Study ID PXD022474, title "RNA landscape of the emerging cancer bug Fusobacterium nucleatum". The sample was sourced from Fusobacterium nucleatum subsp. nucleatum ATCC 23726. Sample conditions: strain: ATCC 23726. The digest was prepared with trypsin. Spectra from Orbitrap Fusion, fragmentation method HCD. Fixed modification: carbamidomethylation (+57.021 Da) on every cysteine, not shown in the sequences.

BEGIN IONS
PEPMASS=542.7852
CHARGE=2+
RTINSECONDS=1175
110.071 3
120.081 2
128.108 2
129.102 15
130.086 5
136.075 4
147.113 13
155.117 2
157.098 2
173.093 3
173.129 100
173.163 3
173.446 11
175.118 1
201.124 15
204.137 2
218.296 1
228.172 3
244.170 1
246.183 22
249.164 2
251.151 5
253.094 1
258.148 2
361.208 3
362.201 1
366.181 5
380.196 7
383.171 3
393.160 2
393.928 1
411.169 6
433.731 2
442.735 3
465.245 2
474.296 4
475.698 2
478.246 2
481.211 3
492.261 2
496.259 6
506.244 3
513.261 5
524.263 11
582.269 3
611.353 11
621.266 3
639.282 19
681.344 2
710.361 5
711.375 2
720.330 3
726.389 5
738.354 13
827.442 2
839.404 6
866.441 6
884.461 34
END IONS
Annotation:
ion	m/z
immonium H	110.071
y1-H2O	129.102
y1-NH3	130.086
y1	147.113
internal VG	157.098
a2	173.129
b2	201.124
y2-H2O	228.172
y2	246.183
internal HI	251.151
internal N[Deamidated]H	253.094
b3	258.148
y3	361.208
internal N[Deamidated]HI	366.181
internal GTN[Deamidated]H	411.169
y8-H2O++	433.731
y8++	442.735
y4	474.296
internal N[Deamidated]HID	481.211
y9++	492.261
y5	611.353
y6	726.389
y7	827.442
b8	839.404
y8-H2O	866.441
y8	884.461
What it could be: {"TVGTN[Deamidated]HIDVK": 0.99}
PTMs: deamidation on N5; Formula: C46H77N13O17; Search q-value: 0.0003; Protein's organism: Fusobacterium nucleatum; Precursor neutral mass: 1083.556 Da